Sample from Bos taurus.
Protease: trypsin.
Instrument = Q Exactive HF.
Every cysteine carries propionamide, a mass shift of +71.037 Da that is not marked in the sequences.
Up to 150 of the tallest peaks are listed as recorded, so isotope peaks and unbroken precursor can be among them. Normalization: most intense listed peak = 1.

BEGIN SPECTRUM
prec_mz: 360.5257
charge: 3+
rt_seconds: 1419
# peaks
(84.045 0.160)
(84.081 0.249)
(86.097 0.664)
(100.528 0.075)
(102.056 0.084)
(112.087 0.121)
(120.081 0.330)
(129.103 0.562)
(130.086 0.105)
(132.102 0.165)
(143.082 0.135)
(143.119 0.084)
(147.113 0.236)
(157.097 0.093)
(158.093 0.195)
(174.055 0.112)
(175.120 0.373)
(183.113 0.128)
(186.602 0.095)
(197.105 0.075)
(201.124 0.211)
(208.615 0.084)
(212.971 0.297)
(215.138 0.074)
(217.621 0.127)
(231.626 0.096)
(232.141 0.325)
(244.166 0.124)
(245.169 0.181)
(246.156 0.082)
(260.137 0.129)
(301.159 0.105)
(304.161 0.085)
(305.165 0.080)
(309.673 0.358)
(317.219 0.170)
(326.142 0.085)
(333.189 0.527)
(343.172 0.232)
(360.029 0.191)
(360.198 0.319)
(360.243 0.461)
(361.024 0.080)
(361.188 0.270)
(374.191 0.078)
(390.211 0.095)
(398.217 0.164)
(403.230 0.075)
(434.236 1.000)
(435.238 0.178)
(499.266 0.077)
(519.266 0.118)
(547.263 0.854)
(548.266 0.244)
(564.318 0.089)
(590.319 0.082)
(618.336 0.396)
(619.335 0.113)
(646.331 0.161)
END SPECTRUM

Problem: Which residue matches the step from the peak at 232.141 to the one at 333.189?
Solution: The match is threonine (T): gap 101.048, residue mass 101.048.

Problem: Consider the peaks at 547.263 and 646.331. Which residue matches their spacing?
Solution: The residue mass of valine (V) is 99.068, which matches the gap of 99.068.

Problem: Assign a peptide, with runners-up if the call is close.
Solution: GREFGVTTGR
Reliability: high, 99%
Competing matches: nothing close

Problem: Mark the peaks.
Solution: y4 434.24 | b5 547.26 | internal GV-CO 129.10 | y3 333.19 | a6 618.34 | y1 175.12 | imm F 120.08 | y2 232.14 | b5 isotope 548.27 | b3 343.17 | internal VT 201.12 | y1-NH3 158.09 | y4 isotope 435.24 | b6 646.33 | imm E-H2O 84.05 | internal VT-H2O 183.11 | y4^2+ 217.62 | imm R-NH3 112.09 | a5 519.27 | a6 isotope 619.34 | internal GV 157.10 | b3-NH3 326.14 | imm E 102.06 | y4-H2O^2+ 208.62 | y6 590.32 | b7^2+ 374.19 | b2-NH3 197.11

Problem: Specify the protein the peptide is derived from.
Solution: Adenylosuccinate synthetase isozyme 2 (ADSS2, A7MBG0), residues 325 to 334.